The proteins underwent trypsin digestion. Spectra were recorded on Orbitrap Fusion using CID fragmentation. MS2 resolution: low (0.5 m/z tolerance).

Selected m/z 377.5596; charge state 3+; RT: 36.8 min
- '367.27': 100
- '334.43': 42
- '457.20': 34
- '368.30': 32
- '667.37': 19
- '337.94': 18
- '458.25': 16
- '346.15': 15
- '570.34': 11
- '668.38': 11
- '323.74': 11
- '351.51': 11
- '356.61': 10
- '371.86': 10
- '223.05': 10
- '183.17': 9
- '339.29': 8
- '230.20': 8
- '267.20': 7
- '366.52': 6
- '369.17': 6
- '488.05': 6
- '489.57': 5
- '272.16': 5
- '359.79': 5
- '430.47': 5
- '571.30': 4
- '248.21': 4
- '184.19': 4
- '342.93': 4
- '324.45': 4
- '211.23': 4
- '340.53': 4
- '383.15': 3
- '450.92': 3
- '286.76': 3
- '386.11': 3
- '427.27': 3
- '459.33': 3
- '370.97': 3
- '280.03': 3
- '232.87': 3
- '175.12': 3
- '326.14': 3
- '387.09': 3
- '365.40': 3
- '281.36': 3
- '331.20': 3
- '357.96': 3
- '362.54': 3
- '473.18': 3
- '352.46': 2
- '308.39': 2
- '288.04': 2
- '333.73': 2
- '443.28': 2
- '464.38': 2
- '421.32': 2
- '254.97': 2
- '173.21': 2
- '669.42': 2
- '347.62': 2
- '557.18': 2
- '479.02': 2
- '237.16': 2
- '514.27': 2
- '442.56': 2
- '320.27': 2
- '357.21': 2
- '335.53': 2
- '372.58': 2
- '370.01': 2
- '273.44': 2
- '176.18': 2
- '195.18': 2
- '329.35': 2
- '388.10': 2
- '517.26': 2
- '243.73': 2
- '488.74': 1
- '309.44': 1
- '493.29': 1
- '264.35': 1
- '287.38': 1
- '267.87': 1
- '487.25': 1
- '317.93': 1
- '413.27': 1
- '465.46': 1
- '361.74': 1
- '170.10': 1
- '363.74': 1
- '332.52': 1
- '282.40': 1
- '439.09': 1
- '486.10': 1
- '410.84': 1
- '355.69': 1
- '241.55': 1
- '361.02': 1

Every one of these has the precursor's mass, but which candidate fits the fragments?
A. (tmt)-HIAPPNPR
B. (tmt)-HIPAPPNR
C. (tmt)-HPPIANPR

Answer C: (tmt)-HPPIANPR.

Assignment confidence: 0.99
Peak identities: [(175.12, "y1"), (272.16, "y2"), (334.43, "y6^2"), (337.94, "b4^2"), (339.29, "a1"), (367.27, "b1"), (368.30, "b1 13C"), (371.86, "p-H2O^3"), (386.11, "y3"), (457.20, "y4"), (570.34, "y5"), (571.30, "y5 13C"), (667.37, "y6")]